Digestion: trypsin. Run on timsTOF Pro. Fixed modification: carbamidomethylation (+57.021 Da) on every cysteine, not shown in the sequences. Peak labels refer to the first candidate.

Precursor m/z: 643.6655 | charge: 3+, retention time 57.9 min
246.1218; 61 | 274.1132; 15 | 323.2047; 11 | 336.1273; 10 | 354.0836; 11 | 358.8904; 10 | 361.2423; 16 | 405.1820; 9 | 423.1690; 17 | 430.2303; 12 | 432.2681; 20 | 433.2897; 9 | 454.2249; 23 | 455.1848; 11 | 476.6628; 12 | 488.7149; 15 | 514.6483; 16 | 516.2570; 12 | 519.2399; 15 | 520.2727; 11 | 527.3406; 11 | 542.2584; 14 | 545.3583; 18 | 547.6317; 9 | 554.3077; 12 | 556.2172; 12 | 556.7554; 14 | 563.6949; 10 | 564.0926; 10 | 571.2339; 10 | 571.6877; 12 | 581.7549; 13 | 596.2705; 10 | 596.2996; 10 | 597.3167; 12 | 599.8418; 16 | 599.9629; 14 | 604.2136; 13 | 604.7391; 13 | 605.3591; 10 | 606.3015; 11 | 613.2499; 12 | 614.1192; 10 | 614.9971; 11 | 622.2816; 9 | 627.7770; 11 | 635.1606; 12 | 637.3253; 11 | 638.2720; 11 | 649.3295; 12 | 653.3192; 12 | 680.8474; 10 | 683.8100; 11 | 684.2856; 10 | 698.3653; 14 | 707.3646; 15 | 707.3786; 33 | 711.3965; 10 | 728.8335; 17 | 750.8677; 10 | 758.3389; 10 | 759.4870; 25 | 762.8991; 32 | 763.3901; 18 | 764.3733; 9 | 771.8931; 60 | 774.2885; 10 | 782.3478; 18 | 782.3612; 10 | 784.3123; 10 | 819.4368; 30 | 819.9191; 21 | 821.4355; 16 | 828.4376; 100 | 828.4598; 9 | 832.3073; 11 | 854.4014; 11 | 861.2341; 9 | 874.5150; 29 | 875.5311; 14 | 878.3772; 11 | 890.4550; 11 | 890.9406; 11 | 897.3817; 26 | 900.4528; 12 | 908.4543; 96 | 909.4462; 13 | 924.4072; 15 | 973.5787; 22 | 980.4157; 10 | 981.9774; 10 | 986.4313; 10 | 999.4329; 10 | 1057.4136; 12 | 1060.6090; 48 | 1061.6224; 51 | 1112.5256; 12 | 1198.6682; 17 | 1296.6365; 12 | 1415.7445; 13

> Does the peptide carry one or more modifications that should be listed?
No reportable modification.

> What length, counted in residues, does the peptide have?
Residues: 17.

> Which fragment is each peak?
y3+ +TLK: 361.24
y5+ +LA: 545.36
y7+ +TL: 759.49
y8+ +D: 874.52
y9+ +V: 973.58
y10+ +S: 1060.61
y13++ +SEH: 707.38
y14++ +E: 771.89
y15++ +I: 828.44
y16++ +C: 908.45
y5-H2O+: 527.34
y13-H2O++: 698.37
y14-H2O++: 762.90
y14-NH3++: 763.39
y15-H2O++: 819.44
y15-NH3++: 819.92
b9-H2O++: 519.24
b12-H2O++: 683.81
a2+: 246.12

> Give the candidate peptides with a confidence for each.
ICIESEHSVDTLLATLK (confidence 0.99)

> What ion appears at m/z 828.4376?
m/z 828.4376 is y15++: the last 15 residues (IESEHSVDTLLATLK), charge 2+.

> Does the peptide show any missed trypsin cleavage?
Count: 0.

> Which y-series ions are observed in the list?
y3, y5, y7, y8, y9, y10, y13, y14, y15 and y16.